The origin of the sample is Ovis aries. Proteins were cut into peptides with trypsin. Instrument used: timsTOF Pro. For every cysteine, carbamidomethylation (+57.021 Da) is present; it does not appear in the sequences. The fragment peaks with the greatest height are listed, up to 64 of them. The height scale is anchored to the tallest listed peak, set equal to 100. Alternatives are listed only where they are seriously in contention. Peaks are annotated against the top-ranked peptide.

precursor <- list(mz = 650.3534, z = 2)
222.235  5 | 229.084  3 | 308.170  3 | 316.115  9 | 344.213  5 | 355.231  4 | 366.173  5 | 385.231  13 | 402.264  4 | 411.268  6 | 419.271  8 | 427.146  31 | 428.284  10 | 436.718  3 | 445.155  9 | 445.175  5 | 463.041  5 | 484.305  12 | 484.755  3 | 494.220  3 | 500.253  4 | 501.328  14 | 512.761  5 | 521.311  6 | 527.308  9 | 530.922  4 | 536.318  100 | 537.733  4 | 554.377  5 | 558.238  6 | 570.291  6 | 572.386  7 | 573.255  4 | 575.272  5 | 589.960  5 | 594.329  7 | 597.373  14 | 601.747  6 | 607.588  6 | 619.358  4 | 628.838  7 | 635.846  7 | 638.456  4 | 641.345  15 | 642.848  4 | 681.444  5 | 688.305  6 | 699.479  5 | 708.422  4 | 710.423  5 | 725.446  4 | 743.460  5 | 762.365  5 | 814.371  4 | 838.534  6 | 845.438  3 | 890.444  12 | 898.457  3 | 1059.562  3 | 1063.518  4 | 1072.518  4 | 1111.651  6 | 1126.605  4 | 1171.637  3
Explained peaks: 402.26 = y3 | 501.33 = y4 | 428.28 = y7++ | 536.32 = y9++ | 229.08 = b2 | 316.12 = b3 | 445.16 = b4 | 558.24 = b5 | 898.46 = b8 | 385.23 = y3-NH3 | 484.31 = y4-NH3 | 597.37 = y5-NH3 | 725.45 = y6-NH3 | 838.53 = y7-NH3 | 527.31 = y9-H2O++ | 427.15 = b4-H2O | 641.35 = precursor-H2O++
Candidate: (ac)-ADSELQLVARR
Estimated probability: 0.99
Formula: C54H94N18O19; Mass error: -1.6 ppm; Bond coverage: 6 of 10; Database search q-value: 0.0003; Residues the ladder does not order: A1-D2, Q6-L7, A9-R11